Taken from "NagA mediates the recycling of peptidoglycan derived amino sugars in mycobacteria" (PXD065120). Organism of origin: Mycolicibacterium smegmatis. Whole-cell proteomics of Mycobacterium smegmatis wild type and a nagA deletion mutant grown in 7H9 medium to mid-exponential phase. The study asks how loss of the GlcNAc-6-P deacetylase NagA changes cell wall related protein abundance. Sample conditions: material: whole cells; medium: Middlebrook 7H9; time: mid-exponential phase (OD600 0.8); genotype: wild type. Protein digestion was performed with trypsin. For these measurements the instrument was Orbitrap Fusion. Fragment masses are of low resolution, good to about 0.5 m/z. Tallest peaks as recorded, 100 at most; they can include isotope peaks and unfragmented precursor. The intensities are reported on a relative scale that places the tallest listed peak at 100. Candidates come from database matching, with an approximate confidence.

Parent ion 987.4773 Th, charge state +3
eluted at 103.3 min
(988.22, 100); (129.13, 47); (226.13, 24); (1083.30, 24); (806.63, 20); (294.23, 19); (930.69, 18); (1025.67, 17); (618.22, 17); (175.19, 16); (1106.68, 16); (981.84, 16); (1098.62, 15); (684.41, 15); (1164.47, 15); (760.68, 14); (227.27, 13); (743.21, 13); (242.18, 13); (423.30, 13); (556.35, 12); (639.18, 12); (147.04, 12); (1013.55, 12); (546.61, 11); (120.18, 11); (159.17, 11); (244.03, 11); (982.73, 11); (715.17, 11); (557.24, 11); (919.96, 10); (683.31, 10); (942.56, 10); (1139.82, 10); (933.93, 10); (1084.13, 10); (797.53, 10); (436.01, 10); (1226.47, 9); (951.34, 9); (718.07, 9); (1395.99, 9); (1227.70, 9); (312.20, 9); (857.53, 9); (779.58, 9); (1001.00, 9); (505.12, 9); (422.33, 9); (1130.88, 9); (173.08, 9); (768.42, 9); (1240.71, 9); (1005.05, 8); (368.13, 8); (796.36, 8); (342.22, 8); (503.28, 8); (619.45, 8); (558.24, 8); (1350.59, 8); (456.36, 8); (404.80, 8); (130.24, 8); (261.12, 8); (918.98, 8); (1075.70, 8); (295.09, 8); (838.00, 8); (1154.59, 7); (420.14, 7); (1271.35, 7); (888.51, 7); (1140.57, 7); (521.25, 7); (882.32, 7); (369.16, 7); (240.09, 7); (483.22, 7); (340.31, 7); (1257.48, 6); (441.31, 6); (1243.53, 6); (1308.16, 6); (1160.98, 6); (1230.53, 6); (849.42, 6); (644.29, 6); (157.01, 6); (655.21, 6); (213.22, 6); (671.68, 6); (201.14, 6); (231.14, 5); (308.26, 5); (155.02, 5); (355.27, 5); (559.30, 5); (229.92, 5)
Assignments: 120.18 -> imm. F, 129.13 -> y1-H2O, 147.04 -> y1, 159.17 -> imm. W, 173.08 -> b2, 242.18 -> b3-H2O, 294.23 -> y2, 342.22 -> b7++, 422.33 -> y3, 683.31 -> b7, 684.41 -> y16+++, 796.36 -> b8, 981.84 -> precursor-H2O+++, 1013.55 -> b19++, 1025.67 -> b11, 1083.30 -> y18++, 1106.68 -> b20++, 1139.82 -> y19++, 1140.57 -> b12
Proposed peptides:
- ATSGDNHLGGDDWDDRIVTWLVDKFK	very likely
Modifications: none | Formula: C131H194N36O43 | Calculated monoisotopic mass: 2959.4100 Da | Mass error: +0.0 ppm | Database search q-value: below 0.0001 | Protein's organism: Mycolicibacterium smegmatis | Measured neutral mass: 2959.410 Da